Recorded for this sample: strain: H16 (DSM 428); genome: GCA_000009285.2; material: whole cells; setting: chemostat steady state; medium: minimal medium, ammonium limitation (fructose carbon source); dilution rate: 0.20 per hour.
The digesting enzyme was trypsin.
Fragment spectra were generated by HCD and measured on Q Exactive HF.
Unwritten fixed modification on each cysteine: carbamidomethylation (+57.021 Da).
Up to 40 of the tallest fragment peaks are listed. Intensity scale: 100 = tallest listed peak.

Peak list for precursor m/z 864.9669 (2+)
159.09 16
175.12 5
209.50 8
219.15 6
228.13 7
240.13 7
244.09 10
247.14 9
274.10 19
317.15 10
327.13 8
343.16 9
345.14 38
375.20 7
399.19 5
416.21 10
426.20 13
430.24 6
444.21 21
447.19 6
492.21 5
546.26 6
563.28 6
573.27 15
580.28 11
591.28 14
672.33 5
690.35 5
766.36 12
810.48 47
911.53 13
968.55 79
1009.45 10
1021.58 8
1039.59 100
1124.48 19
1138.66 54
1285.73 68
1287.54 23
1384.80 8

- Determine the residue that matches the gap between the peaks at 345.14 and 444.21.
  The gap comes to 99.07. The residue that fits is valine (V), residue mass 99.07.

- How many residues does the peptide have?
  Number of residues: 18.

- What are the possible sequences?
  {"TDGAVFVAGTPLAVTGPR": 0.99}

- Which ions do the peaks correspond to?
  y1: 175.12
int. VF-CO: 219.15
int. GAV: 228.13
int. DGA: 244.09
int. VF: 247.14
b3: 274.10
a4: 317.15
b4-H2O: 327.13
int. DGAV: 343.16
b4: 345.14
int. GAVF: 375.20
a5: 416.21
b5-H2O: 426.20
y4: 430.24
b5: 444.21
a6: 563.28
b6-H2O: 573.27
b6: 591.28
b7-H2O: 672.33
b7: 690.35
y8: 810.48
y9: 911.53
y10: 968.55
y11-H2O: 1021.58
y11: 1039.59
y12: 1138.66
y13: 1285.73
y14: 1384.80
Likely interfering peptide: VSAWYDNEWGFSNR, 2+, precursor 865.88. Ions: y5 580.28, y6 766.36, y8 1009.45, y9 1124.48, y10 1287.54